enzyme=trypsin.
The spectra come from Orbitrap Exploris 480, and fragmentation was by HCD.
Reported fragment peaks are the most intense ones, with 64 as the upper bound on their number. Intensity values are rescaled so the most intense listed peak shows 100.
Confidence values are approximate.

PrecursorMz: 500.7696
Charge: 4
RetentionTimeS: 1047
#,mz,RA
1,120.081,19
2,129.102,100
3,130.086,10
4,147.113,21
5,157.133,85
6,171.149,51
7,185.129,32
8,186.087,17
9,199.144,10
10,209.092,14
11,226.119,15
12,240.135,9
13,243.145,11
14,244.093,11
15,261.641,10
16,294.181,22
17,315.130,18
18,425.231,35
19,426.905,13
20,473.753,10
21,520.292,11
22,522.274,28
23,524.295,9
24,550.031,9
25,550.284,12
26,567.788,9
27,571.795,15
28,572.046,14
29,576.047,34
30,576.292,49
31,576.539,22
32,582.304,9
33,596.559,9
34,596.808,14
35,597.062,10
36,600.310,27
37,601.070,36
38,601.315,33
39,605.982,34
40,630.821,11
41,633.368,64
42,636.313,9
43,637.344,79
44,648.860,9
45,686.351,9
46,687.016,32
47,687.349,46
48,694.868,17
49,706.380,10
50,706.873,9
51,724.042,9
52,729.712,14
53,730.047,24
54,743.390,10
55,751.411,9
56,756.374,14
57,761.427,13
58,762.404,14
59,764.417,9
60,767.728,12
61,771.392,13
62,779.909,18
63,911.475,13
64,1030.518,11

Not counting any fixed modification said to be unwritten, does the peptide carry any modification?
The answer is no.

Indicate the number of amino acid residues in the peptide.
Length: 19 residues.

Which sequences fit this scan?
ALANEIKEAANNQGSSVRK (confident, 99%)

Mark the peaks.
- 129.102: y1-H2O
- 130.086: y1-NH3
- 147.113: y1
- 157.133: a2
- 185.129: b2
- 315.130: internal-ANE
- 582.304: y16^3
- 605.982: y17^3
- 630.821: y12^2
- 633.368: y6
- 686.351: y13-NH3^2
- 694.868: y13^2
- 751.411: y14^2
- 756.374: b15^2
- 761.427: y7

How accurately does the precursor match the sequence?
The calculated m/z is 500.7684, so the error is +2.3 ppm.

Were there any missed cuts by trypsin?
2; cleavage was missed after K7 and R18.

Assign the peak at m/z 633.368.
The ion y6 gives the peak at m/z 633.368; it corresponds to the last 6 residues (GSSVRK), charge 1+.